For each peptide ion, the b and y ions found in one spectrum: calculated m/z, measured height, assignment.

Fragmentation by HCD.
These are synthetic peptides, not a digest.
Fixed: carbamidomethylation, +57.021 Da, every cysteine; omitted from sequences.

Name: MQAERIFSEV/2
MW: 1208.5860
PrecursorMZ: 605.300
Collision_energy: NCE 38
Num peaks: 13
118.086 15 y1+
247.129 4 y2+
260.106 27 b2+
331.143 4 b3+
616.287 16 b5+
729.371 10 b6+
750.414 10 y6+
876.440 10 b7+
879.457 17 y7+
950.494 100 y8+
963.472 9 b8+
1078.553 28 y9+
1092.514 10 b9+

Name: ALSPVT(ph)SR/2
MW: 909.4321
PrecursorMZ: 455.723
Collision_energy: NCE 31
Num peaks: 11
175.119 22 y1+
185.128 69 b2+
262.151 30 y2+
272.160 17 b3+
320.147 100 y5++
363.663 30 y6++
443.165 7 y3+
542.233 10 y4+
639.286 39 y5+
726.318 35 y6+
839.402 2 y7+

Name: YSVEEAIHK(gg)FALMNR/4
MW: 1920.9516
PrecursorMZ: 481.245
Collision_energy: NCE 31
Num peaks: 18
175.119 10 y1+
210.605 2 y3++
251.103 23 b2+
267.147 3 y4++
289.162 15 y2+
420.202 65 y3+
497.269 3 y7++
533.286 48 y4+
557.959 4 y13+++
565.798 36 y8++
604.324 25 y5+
622.340 13 y9++
657.859 18 y10++
722.380 41 y11++
751.392 20 y6+
786.901 100 y12++
993.530 11 y7+
1130.589 5 y8+

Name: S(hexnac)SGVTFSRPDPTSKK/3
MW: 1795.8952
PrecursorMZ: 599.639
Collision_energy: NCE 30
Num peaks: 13
147.113 10 y1+
275.208 7 y2+
362.240 7 y3+
560.340 100 y5+
581.814 3 y10++
632.338 19 y11++
681.872 3 y12++
710.383 21 y13++
753.899 4 y14++
772.420 5 y7+
1015.553 5 y9+
1162.621 4 y10+
1263.669 8 y11+

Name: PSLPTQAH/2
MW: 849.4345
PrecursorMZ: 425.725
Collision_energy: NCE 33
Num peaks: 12
156.077 100 y1+
185.092 74 b2+
227.114 39 y2+
277.140 13 y5++
298.176 6 b3+
333.682 1 y6++
355.172 15 y3+
395.229 1 b4+
456.220 20 y4+
553.273 99 y5+
666.357 14 y6+
753.389 18 y7+

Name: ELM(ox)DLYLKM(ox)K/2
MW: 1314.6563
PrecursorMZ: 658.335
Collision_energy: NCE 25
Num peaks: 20
147.113 23 y1+
243.134 20 b2+
294.148 40 y2+
390.169 15 b3+
406.241 7 y6++
422.243 41 y3+
463.754 5 y7++
505.196 18 b4+
535.327 41 y4+
537.272 100 y8++
593.814 43 y9++
618.280 19 b5+
698.391 74 y5+
781.344 17 b6+
811.475 39 y6+
894.428 14 b7+
926.502 53 y7+
1022.523 5 b8+
1073.537 32 y8+
1169.558 9 b9+

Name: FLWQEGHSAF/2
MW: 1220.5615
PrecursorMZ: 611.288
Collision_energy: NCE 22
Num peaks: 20
166.086 39 y1+
237.123 4 y2+
261.160 43 b2+
324.155 3 y3+
447.239 12 b3+
461.214 3 y4+
481.212 75 y8++
493.230 4 b8++
518.236 15 y5+
528.749 31 b9++
537.754 8 y9++
575.298 7 b4+
647.278 23 y6+
704.340 7 b5+
775.337 26 y7+
898.421 4 b7+
961.416 100 y8+
985.453 4 b8+
1056.490 24 b9+
1074.500 8 y9+

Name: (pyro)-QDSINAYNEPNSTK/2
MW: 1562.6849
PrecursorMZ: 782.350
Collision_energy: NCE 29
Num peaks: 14
147.113 8 y1+
248.160 6 y2+
314.098 4 b3+
335.193 9 y3+
427.182 28 b4+
541.225 26 b5+
546.288 88 y5+
612.262 100 b6+
675.331 27 y6+
789.374 60 y7+
952.437 81 y8+
1018.411 9 b9+
1023.474 47 y9+
1137.517 48 y10+

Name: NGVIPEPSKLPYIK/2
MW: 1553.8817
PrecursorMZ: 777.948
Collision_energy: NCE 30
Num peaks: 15
147.113 6 y1+
172.072 12 b2+
260.197 3 y2+
271.140 100 b3+
384.224 13 b4+
473.292 8 y8++
520.313 13 y4+
586.340 24 y10++
633.397 4 y5+
642.882 17 y11++
945.577 22 y8+
1035.583 1 b10+
1074.619 3 y9+
1171.672 83 y10+
1284.756 10 y11+

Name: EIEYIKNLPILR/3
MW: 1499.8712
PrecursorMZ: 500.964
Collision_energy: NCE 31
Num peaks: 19
175.119 8 y1+
243.134 4 b2+
249.674 24 y4++
288.203 9 y2+
372.177 2 b3+
401.287 16 y3+
427.285 10 y7++
483.827 5 y8++
498.340 100 y4+
535.240 1 b4+
565.358 7 y9++
611.424 6 y5+
629.880 15 y10++
648.324 2 b5+
686.422 1 y11++
725.467 16 y6+
853.562 7 y7+
890.462 2 b7+
966.646 2 y8+